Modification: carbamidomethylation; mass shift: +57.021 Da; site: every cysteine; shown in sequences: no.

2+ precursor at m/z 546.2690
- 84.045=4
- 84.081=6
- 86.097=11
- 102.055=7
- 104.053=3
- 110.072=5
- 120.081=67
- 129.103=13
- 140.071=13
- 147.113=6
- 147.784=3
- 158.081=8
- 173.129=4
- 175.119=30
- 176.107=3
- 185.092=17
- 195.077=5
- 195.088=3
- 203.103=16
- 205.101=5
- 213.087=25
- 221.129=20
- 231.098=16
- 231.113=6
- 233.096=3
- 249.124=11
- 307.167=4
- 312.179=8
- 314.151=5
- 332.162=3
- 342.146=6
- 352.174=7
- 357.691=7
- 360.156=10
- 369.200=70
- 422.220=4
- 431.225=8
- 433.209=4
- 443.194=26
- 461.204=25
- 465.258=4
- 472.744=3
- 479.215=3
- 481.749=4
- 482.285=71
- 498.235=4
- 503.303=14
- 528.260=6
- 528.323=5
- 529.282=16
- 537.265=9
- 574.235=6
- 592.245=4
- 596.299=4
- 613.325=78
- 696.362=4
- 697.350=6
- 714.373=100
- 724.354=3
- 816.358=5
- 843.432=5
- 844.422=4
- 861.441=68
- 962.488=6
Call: [+42.0106]-TSFTIDHTK
Est. probability: 0.90
Lower-ranked matches: n/a
PTMs: acetylation on the N-terminus | Elemental formula: C48H74N12O17 | Calculated monoisotopic mass: 1090.5295 Da | Bond coverage: 4 of 8 | Observed mass: 1090.523 Da | Order not fixed by the main ion series: T1-S2, I5-T8
Peaks accounted for: imm K-17 (84.081), imm L/I (86.097), imm H (110.072), imm F (120.081), y1-18 (129.103), y1 (147.113), a2 (203.103), b2-18 (213.087), int FT-28 (221.129), b2 (231.098), int FT-18 (231.113), int FT (249.124), y5^2 (307.167), y6^2 (357.691), b3-18 (360.156), y7-18^2 (422.220), y7^2 (431.225), b4-18 (461.204), b4 (479.215), precursor-18^2 (537.265), y5-17 (596.299), y5 (613.325), y6-18 (696.362), y6-17 (697.350), y6 (714.373), y7-18 (843.432), y7-17 (844.422), y7 (861.441)

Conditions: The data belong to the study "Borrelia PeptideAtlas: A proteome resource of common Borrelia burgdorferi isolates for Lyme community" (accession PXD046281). Organism: Borreliella burgdorferi. Conditions of this sample: run type: fraction series; strain: B31-5A4; extract: total proteome, high pH reversed-phase fractionation; fraction: fraction 4.